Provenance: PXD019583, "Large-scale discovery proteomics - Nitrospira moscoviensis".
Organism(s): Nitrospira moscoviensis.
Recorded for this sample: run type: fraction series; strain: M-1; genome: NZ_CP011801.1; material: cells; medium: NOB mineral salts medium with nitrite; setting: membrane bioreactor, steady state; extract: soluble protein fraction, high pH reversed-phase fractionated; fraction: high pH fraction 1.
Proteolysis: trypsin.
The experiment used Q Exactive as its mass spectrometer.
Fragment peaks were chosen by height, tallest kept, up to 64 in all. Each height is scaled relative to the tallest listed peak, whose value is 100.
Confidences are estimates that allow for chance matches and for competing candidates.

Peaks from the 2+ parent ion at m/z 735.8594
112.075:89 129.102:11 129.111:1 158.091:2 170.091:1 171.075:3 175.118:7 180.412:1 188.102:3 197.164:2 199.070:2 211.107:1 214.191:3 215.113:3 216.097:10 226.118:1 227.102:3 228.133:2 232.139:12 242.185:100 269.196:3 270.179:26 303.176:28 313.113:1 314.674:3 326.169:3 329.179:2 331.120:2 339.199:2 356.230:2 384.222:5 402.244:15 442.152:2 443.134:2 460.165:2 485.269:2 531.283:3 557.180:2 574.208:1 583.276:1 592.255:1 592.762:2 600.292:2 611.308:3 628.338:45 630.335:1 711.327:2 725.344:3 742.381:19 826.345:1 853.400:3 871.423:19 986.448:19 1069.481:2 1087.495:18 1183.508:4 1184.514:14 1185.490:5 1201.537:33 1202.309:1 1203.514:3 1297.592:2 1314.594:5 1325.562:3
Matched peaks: 242.185 a2; 628.338 y6; 1201.537 y11; 303.176 y3; 270.179 b2; 986.448 y9; 871.423 y8; 742.381 y7; 1087.495 y10; 402.244 y4; 1184.514 y11-NH3; 232.139 y2; 129.102 a1; 216.097 NT internal; 175.118 y1; 384.222 b3; 611.308 y6-NH3; 227.102 PE internal; 326.169 PEV internal; 531.283 y5; 188.102 NT-CO internal; 215.113 y2-NH3; 314.674 y6++; 228.133 LN internal; 1069.481 b9; 460.165 NTDE internal; 485.269 b4; 600.292 b5; 329.179 LNT internal; 592.762 y11-NH3++; 1297.592 y12-NH3; 711.327 b6-H2O; 158.091 y1-NH3; 356.230 a3; 331.120 NTD internal; 826.345 b7-NH3; 129.111 imm R; 313.113 NTD-H2O internal
Interpretation: [+27.9949]-KLNTDENPEVAGR
Confidence in the match: 50%
Not ruled out: K[+27.9949]LNTDENPEVAGR - 35%; another sequence or form - 15%
From protein: Thioredoxin (trxA, A0A0K2GBA9)
Protein's organism: Nitrospira moscoviensis
Observed mass: 1469.704 Da